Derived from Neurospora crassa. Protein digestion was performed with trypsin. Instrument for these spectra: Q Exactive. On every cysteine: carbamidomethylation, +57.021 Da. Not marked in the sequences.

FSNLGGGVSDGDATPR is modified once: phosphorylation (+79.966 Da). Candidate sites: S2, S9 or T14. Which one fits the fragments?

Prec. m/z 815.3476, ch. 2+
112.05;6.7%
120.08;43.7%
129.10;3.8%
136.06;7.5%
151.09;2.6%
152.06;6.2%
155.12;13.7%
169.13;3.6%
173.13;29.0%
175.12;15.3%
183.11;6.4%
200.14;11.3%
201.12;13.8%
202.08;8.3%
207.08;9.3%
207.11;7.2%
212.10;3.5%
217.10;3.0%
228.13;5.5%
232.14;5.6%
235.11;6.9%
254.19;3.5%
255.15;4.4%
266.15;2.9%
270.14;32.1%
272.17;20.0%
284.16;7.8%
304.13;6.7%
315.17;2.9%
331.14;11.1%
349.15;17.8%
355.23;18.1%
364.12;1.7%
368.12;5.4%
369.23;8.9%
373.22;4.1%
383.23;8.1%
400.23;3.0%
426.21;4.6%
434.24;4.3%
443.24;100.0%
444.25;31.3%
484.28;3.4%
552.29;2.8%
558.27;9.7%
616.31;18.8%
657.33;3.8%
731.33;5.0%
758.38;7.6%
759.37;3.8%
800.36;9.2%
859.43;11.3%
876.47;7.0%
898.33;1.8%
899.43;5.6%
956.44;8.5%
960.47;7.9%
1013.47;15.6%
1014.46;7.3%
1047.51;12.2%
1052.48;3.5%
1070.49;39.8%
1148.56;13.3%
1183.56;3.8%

y3 at 373.22, y6 at 616.31 and y7 at 731.33 will fit S9 but will not fit T14. A fit to b2 at 235.11, b3 at 349.15 and y8 at 898.33 is obtained with S9 and not with S2. The site of modification is S9; the peptide is FSNLGGGVS[+79.9663]DGDATPR.

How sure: high, 99%
Assignments:
120.08,imm. F
175.12,y1
207.11,a2
217.10,b2-18
228.13,internal LGG
235.11,b2
255.15,y2-17
270.14,internal ATP
272.17,y2
315.17,internal SNL
331.14,b3-18
349.15,b3
373.22,y3
558.27,b6-18
616.31,y6
731.33,y7
800.36,y8-98
898.33,y8
899.43,y9-98
956.44,y10-98
1013.47,y11-98
1070.49,y12-98
1183.56,y13-98